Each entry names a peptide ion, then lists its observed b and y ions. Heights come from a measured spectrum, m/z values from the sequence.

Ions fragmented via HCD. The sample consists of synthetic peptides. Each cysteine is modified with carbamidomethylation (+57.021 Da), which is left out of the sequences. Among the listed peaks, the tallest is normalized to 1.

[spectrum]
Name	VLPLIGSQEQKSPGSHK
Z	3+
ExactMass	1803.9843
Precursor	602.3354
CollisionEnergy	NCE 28
mass/charge | intensity | ion
---: | ---: | ---:
147.113 | 0.03 | y1
213.160 | 0.17 | b2
284.172 | 0.02 | y2
423.297 | 0.02 | b4
525.278 | 0.06 | y5
606.802 | 0.03 | y11^2
612.310 | 0.06 | y6
635.313 | 0.30 | y12^2
691.855 | 0.55 | y13^2
740.405 | 0.03 | y7
748.397 | 0.17 | y14^2
796.923 | 1.00 | y15^2
853.465 | 0.03 | y16^2

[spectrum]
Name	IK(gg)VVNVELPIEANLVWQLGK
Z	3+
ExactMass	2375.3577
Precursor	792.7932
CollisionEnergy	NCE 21
mass/charge | intensity | ion
---: | ---: | ---:
147.113 | 0.10 | y1
204.134 | 0.50 | y2
317.218 | 0.23 | y3
356.229 | 0.05 | b2
384.242 | 0.07 | b6^2
445.277 | 0.21 | y4
448.764 | 0.29 | b7^2
455.298 | 0.05 | b3
505.306 | 0.22 | b8^2
514.798 | 0.02 | y9^2
553.832 | 0.13 | b9^2
579.319 | 0.02 | y10^2
610.374 | 0.06 | b10^2
631.356 | 0.55 | y5
668.409 | 0.10 | b5
674.895 | 0.10 | b11^2
684.388 | 1.00 | y12^2
710.414 | 0.10 | b12^2
730.425 | 0.41 | y6
740.930 | 0.14 | y13^2
767.477 | 0.23 | b6
823.977 | 0.21 | b14^2
843.509 | 0.12 | y7
873.512 | 0.09 | b15^2
896.520 | 0.67 | b7
957.552 | 0.22 | y8
966.551 | 0.03 | b16^2
1009.604 | 0.99 | b8
1028.589 | 0.21 | y9
1030.581 | 0.11 | b17^2
1087.123 | 0.02 | b18^2
1157.631 | 0.20 | y10
1219.741 | 0.03 | b10
1270.715 | 0.05 | y11
1367.768 | 0.35 | y12

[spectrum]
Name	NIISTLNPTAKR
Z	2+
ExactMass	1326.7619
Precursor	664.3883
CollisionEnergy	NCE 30
mass/charge | intensity | ion
---: | ---: | ---:
175.119 | 0.10 | y1
228.134 | 0.84 | b2
303.214 | 0.03 | y2
341.218 | 0.30 | b3
428.250 | 0.04 | b4
450.767 | 0.05 | y8^2
494.283 | 0.14 | y9^2
529.298 | 0.03 | b5
550.825 | 0.42 | y10^2
572.352 | 0.37 | y5
607.367 | 0.05 | y11^2
642.382 | 0.04 | b6
686.394 | 0.35 | y6
756.425 | 0.01 | b7
799.478 | 0.22 | y7
900.526 | 0.30 | y8
987.558 | 1.00 | y9
1100.642 | 0.67 | y10